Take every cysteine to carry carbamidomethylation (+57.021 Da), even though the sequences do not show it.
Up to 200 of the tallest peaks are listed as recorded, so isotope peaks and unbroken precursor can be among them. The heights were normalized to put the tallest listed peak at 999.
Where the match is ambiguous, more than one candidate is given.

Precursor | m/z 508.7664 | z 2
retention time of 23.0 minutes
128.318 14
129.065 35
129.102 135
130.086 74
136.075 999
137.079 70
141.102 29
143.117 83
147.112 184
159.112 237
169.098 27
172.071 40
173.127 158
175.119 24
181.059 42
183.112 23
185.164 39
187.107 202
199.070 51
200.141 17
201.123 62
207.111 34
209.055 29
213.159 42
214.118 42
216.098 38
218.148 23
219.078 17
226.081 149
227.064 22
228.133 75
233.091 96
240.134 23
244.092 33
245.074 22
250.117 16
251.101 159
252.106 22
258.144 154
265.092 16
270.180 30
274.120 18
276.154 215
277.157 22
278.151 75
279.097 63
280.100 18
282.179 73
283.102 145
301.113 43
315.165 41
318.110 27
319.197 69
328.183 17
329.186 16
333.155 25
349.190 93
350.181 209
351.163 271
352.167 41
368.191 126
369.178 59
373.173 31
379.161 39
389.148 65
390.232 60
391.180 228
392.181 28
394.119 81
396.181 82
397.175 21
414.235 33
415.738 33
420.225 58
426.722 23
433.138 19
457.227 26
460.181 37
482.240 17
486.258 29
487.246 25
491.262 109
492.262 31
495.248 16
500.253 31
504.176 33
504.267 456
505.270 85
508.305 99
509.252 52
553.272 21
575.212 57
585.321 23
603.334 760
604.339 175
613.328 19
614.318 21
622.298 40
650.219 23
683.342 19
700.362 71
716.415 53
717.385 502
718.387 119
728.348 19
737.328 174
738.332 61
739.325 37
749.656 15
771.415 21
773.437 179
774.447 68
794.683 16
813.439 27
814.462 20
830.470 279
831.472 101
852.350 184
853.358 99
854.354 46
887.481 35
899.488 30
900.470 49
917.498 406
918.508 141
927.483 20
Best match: ENGIVIDEK
Confidence: high
Formula: C43H73N11O17; Protein match: TPR_REGION domain-containing protein (CELE_D2005.4, Q93410); Protein's organism: Caenorhabditis elegans
Fragment matches: [(147.112, "y1+"), (276.154, "y2+"), (391.180, "y3+"), (504.267, "y4+"), (603.334, "y5+"), (716.415, "y6+"), (773.437, "y7+"), (887.481, "y8+"), (244.092, "b2+"), (301.113, "b3+"), (129.102, "y1-H2O+"), (130.086, "y1-NH3+"), (258.144, "y2-H2O+"), (373.173, "y3-H2O+"), (486.258, "y4-H2O+"), (585.321, "y5-H2O+"), (226.081, "b2-H2O+"), (227.064, "b2-NH3+"), (283.102, "b3-H2O+"), (216.098, "a2+"), (500.253, "precursor-NH3++"), (270.180, "internal GIV"), (328.183, "internal VID"), (457.227, "internal VIDE"), (277.157, "y2+ iso1"), (392.181, "y3+ iso1"), (505.270, "y4+ iso1"), (604.339, "y5+ iso1"), (774.447, "y7+ iso1")]

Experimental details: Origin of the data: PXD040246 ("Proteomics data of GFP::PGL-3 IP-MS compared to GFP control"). Sample source (organism): Caenorhabditis elegans. The sample: material: embryos; treatment: heat stress (26 °C); extract: GFP-Trap immunoprecipitation. Cleavage enzyme: trypsin. Instrument and fragmentation method: Orbitrap Exploris 480, HCD.